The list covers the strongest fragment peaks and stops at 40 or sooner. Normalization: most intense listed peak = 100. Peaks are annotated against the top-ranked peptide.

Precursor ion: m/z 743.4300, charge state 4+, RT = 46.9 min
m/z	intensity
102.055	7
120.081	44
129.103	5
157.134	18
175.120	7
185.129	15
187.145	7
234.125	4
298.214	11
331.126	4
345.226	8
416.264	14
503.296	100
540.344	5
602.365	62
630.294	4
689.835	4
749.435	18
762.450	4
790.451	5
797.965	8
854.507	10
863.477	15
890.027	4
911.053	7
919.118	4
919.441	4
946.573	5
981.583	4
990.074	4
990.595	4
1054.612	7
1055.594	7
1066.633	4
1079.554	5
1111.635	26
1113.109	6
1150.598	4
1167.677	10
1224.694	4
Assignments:
175.120	y1 +R
345.226	y3 +AV
416.264	y4 +A
503.296	y5 +S
602.365	y6 +V
749.435	y7 +F
863.477	y8 +N
1079.554	y10 +SE
1150.598	y11 +A
185.129	b2 +AI
298.214	b3 +I
540.344	b5 +LE
1066.633	b9
1167.677	b10 +T
1224.694	b11 +G
797.965	b14^2 +KLE
854.507	b15^2 +L
911.053	b16^2 +I
946.573	b17^2 +A
1054.612	b19^2 +SE
1111.635	b20^2 +N
790.451	b21^3 +F
157.134	a2
331.126	SEN internal
102.055	E immonium
120.081	F immonium
Rank 1: AIILEIERQTGKLELIASENFVSAAVR [near certain]
Mods: none | Precursor error: +12.1 ppm | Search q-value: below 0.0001 | Order not fixed by the main ion series: A1-I2, L4-E5, I6-Q9, K12-E14, S18-E19, A25-V26

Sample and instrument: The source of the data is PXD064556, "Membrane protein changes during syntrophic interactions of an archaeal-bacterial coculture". The study covers Nitratidesulfovibrio vulgaris str. Hildenborough and Methanococcus maripaludis S2. Recorded for this sample: material: whole cells; medium: CCMA medium, anaerobic, 37 °C; time: stationary phase. Peptides were produced with trypsin as the protease. Spectra were recorded on Orbitrap Exploris 480 using HCD fragmentation.